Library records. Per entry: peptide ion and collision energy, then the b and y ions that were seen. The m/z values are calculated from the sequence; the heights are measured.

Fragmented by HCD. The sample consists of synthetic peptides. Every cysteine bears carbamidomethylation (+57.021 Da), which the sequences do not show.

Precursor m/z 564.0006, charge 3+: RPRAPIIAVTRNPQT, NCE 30
> 120.07 : 0.57 (y1)
> 205.63 : 0.39 (b3^2)
> 241.15 : 0.56 (b4^2)
> 289.68 : 0.10 (b5^2)
> 345.18 : 0.63 (y3)
> 346.22 : 0.67 (b6^2)
> 402.76 : 0.93 (b7^2)
> 438.28 : 1.00 (b8^2)
> 459.22 : 0.17 (y4)
> 487.82 : 0.68 (b9^2)
> 615.32 : 0.26 (y5)
> 616.39 : 0.25 (b11^2)
> 673.41 : 0.46 (b12^2)
> 691.44 : 0.11 (b6)
> 716.37 : 0.76 (y6)
> 718.92 : 0.12 (y13^2)
> 767.45 : 0.92 (y14^2)
> 785.97 : 0.33 (b14^2)
> 804.52 : 0.13 (b7)
> 815.44 : 0.66 (y7)
> 886.47 : 1.00 (y8)
> 999.56 : 0.29 (y9)
> 1209.69 : 0.18 (y11)

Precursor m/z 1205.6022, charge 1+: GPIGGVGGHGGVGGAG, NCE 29
> 474.23 : 0.06 (y7)
> 481.28 : 0.03 (b6)
> 538.30 : 0.03 (b7)
> 595.32 : 0.04 (b8)
> 611.29 : 0.52 (y8)
> 668.31 : 0.24 (y9)
> 725.33 : 0.73 (y10)
> 732.38 : 1.00 (b9)
> 789.40 : 0.40 (b10)
> 824.40 : 0.14 (y11)
> 846.42 : 0.32 (b11)
> 881.42 : 0.21 (y12)
> 938.44 : 0.74 (y13)
> 945.49 : 0.94 (b12)
> 1002.51 : 0.33 (b13)
> 1051.53 : 0.13 (y14)
> 1059.53 : 0.23 (b14)
> 1130.57 : 0.50 (b15)
> 1148.58 : 0.11 (y15)

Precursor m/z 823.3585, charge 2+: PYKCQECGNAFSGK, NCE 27
> 204.13 : 0.15 (y2)
> 261.12 : 0.33 (b2)
> 291.17 : 0.22 (y3)
> 389.22 : 0.17 (b3)
> 438.23 : 0.11 (y4)
> 693.30 : 1.00 (y12^2)
> 774.83 : 0.16 (y13^2)
> 806.35 : 0.12 (b6)
> 1257.50 : 0.72 (y11)
> 1385.59 : 0.12 (y12)

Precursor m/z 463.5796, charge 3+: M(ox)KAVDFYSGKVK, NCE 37
> 147.11 : 0.14 (y1)
> 216.15 : 0.02 (y4^2)
> 246.18 : 0.23 (y2)
> 259.67 : 0.08 (y5^2)
> 276.14 : 0.20 (b2)
> 281.14 : 0.02 (b5^2)
> 341.20 : 0.03 (y6^2)
> 347.17 : 0.18 (b3)
> 374.28 : 0.08 (y3)
> 414.73 : 0.01 (y7^2)
> 431.30 : 0.29 (y4)
> 446.24 : 0.14 (b4)
> 518.33 : 1.00 (y5)
> 557.30 : 0.01 (y10^2)
> 561.27 : 0.35 (b5)
> 681.39 : 0.26 (y6)
> 708.34 : 0.20 (b6)
> 828.46 : 0.03 (y7)
> 871.40 : 0.01 (b7)
> 943.49 : 0.03 (y8)
> 1042.56 : 0.01 (y9)

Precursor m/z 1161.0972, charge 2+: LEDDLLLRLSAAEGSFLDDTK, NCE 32
> 147.11 : 0.22 (y1)
> 243.13 : 0.07 (b2)
> 248.16 : 1.00 (y2)
> 363.19 : 0.46 (y3)
> 473.19 : 0.18 (b4)
> 478.21 : 0.35 (y4)
> 586.27 : 0.11 (b5)
> 591.30 : 0.21 (y5)
> 699.36 : 0.10 (b6)
> 738.37 : 0.25 (y6)
> 882.42 : 0.26 (y8)
> 925.01 : 0.19 (y17^2)
> 968.54 : 0.12 (b8)
> 982.52 : 0.20 (y18^2)
> 1011.46 : 0.12 (y9)
> 1081.63 : 0.08 (b9)
> 1153.54 : 0.14 (y11)
> 1168.66 : 0.12 (b10)
> 1239.69 : 0.14 (b11)
> 1310.73 : 0.28 (b12)
> 1439.77 : 0.28 (b13)
> 1496.80 : 0.10 (b14)
> 1583.83 : 0.12 (b15)

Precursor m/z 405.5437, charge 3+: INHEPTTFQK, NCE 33
> 138.09 : 0.01 (y2^2)
> 147.11 : 0.69 (y1)
> 211.62 : 0.07 (y3^2)
> 228.13 : 0.10 (b2)
> 247.62 : 0.13 (b4^2)
> 262.15 : 0.06 (y4^2)
> 275.17 : 0.79 (y2)
> 296.15 : 0.17 (b5^2)
> 346.67 : 0.05 (b6^2)
> 361.20 : 0.11 (y6^2)
> 365.19 : 0.93 (b3)
> 397.20 : 0.01 (b7^2)
> 422.24 : 0.94 (y3)
> 425.72 : 0.02 (y7^2)
> 494.24 : 1.00 (b4)
> 523.29 : 0.97 (y4)
> 551.27 : 0.20 (y9^2)
> 591.29 : 0.08 (b5)
> 624.34 : 0.27 (y5)
> 692.34 : 0.03 (b6)
> 721.39 : 0.58 (y6)
> 850.43 : 0.12 (y7)

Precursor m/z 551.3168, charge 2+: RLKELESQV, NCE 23
> 118.09 : 0.03 (y1)
> 246.14 : 0.16 (y2)
> 270.19 : 0.04 (b2)
> 333.18 : 0.25 (y3)
> 385.23 : 0.06 (b6^2)
> 398.29 : 0.08 (b3)
> 492.78 : 1.00 (b8^2)
> 527.33 : 0.12 (b4)
> 575.30 : 0.05 (y5)
> 640.41 : 0.10 (b5)
> 769.46 : 0.57 (b6)
> 856.49 : 0.29 (b7)
> 984.55 : 0.05 (b8)

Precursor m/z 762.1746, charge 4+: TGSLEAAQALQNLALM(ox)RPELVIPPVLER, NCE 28
> 159.08 : 0.05 (b2)
> 175.12 : 0.15 (y1)
> 307.19 : 0.05 (y5^2)
> 355.71 : 0.93 (y6^2)
> 488.24 : 0.07 (b5)
> 559.27 : 0.04 (b6)
> 613.37 : 0.18 (y5)
> 710.42 : 1.00 (y6)
> 758.37 : 0.08 (b8)
> 782.95 : 0.13 (y13^2)
> 829.41 : 0.29 (b9)
> 839.49 : 0.39 (y14^2)
> 875.01 : 0.98 (y15^2)
> 931.55 : 0.19 (y16^2)
> 942.49 : 0.15 (b10)
> 988.57 : 0.46 (y17^2)
> 1052.60 : 0.29 (y18^2)
> 1062.56 : 0.08 (b20^2)
> 1112.09 : 0.08 (b21^2)
> 1184.59 : 0.08 (b12)

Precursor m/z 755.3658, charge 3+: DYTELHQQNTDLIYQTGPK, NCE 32
> 147.11 : 0.07 (y1)
> 244.17 : 0.23 (y2)
> 279.10 : 0.25 (b2)
> 301.19 : 0.23 (y3)
> 347.18 : 0.03 (y6^2)
> 380.15 : 0.09 (b3)
> 402.23 : 0.29 (y4)
> 403.72 : 0.03 (y7^2)
> 508.23 : 0.04 (b8^2)
> 509.19 : 0.04 (b4)
> 530.29 : 0.19 (y5)
> 565.25 : 0.03 (b9^2)
> 615.77 : 0.05 (b10^2)
> 622.27 : 0.02 (b5)
> 625.32 : 0.02 (y11^2)
> 693.36 : 1.00 (y6)
> 753.38 : 0.02 (y13^2)
> 759.33 : 0.05 (b6)
> 806.44 : 0.49 (y7)
> 821.91 : 0.11 (y14^2)
> 878.45 : 0.02 (y15^2)
> 887.39 : 0.07 (b7)
> 919.52 : 0.23 (y8)
> 942.98 : 0.02 (y16^2)
> 993.50 : 0.13 (y17^2)
> 1015.45 : 0.09 (b8)
> 1034.55 : 0.21 (y9)
> 1129.49 : 0.03 (b9)
> 1135.60 : 0.06 (y10)
> 1249.64 : 0.06 (y11)
> 1345.57 : 0.15 (b11)
> 1377.70 : 0.04 (y12)
> 1458.65 : 0.04 (b12)
> 1505.76 : 0.02 (y13)